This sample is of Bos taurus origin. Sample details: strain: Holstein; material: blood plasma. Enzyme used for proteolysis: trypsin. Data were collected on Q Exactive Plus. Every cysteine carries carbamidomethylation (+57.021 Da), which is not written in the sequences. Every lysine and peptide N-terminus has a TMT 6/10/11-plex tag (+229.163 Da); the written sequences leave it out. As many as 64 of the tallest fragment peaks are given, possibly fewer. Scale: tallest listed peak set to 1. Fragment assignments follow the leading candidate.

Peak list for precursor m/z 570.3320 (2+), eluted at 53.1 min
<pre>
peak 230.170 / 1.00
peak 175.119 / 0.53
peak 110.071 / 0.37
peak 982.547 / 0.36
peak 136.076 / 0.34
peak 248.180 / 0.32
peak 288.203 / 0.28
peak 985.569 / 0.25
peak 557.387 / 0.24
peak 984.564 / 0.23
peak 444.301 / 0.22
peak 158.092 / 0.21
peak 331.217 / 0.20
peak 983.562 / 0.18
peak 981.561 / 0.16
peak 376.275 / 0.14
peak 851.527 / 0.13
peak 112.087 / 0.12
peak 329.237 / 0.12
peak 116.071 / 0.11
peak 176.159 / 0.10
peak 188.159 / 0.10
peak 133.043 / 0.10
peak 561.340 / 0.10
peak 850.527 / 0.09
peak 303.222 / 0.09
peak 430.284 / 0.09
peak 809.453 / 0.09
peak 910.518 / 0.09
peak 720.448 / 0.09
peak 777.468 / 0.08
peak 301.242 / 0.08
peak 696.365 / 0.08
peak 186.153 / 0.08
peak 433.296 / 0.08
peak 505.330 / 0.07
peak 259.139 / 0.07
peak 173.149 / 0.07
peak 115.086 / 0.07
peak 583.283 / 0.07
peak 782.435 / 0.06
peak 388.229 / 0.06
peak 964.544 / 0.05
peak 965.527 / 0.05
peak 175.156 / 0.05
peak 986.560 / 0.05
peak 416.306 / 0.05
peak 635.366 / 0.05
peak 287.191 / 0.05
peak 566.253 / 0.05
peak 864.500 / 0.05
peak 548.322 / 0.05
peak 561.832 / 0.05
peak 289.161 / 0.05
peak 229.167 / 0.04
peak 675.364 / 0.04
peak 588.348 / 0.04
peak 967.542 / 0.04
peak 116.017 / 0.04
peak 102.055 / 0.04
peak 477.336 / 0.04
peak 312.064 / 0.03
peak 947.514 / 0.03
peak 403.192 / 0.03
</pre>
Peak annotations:
mz,ion
175.119,y1 +R
583.283,y5
696.365,y6 +I
809.453,y7 +I
331.217,b1 +T
444.301,b2 +I
557.387,b3 +I
720.448,b4 +Y
158.092,y1-17
403.192,y4-17
566.253,y5-17
303.222,a1
416.306,a2
112.087,imm. R-17
136.076,imm. Y
230.170,cleaved tag
Call: TIIYASSR, probability 0.55